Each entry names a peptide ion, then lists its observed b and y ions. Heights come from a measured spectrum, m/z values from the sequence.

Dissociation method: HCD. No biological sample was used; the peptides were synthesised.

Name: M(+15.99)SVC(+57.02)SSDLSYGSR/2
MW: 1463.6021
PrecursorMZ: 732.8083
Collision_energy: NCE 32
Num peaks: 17
175.119 7 y1
235.075 52 b2
262.151 2 y2
319.172 11 y3
334.143 43 b3
482.236 9 y4
494.174 3 b4
566.240 7 y10++
569.268 24 y5
615.775 2 y11++
682.352 31 y6
797.379 13 y7
884.411 27 y8
971.443 65 y9
1131.474 100 y10
1230.542 30 y11
1317.574 12 y12

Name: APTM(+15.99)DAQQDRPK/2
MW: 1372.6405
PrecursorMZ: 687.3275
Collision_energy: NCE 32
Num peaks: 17
169.097 34 b2
244.166 26 y2
270.145 21 b3
400.267 47 y3
417.180 13 b4
515.294 21 y4
532.207 26 b5
552.759 24 y9++
603.283 37 y10++
643.352 34 y5
651.809 100 y11++
771.411 42 y6
842.448 55 y7
957.475 50 y8
974.388 13 b9
1104.510 29 y9
1205.558 37 y10

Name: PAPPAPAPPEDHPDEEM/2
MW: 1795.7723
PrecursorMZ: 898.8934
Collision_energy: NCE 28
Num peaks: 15
169.097 4 b2
266.150 9 b3
434.240 7 b5
602.330 2 b7
620.223 6 y5
682.277 1 y12++
757.282 1 y6
766.322 3 y14++
814.849 100 y15++
850.367 1 y16++
1177.564 1 b12
1195.457 7 y10
1363.547 7 y12
1434.584 1 y13
1531.637 3 y14

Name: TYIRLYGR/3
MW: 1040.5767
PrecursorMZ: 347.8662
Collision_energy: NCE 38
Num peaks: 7
175.119 100 y1
232.140 14 y2
332.698 12 y5++
389.240 57 y6++
395.204 25 y3
470.772 25 y7++
508.288 57 y4